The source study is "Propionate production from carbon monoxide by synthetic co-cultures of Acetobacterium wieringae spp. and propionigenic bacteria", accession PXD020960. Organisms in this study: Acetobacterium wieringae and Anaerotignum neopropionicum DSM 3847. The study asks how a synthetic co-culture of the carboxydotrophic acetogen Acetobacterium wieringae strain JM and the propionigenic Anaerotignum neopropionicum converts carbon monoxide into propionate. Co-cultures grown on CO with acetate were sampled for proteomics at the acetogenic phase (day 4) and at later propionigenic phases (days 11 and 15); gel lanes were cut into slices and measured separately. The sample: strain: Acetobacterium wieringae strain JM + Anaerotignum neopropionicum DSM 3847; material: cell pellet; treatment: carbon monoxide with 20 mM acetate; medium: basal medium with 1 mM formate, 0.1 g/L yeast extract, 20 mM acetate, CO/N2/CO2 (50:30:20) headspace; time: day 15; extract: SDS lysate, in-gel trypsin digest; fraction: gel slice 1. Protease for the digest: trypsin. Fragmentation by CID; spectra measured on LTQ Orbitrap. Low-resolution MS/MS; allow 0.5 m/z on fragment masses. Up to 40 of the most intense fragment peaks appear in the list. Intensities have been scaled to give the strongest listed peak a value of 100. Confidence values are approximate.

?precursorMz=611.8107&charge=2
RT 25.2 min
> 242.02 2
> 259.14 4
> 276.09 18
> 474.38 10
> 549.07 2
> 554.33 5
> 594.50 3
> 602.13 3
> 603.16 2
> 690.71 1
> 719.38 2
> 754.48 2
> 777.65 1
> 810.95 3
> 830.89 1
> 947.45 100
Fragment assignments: 719.38 is y(7); 947.45 is y(9); 474.38 is y(9)(2+); 276.09 is y(2) or b(2)
Best match: FQPMTGITAEK (weak, 60%)
Precursor neutral mass: 1221.607 Da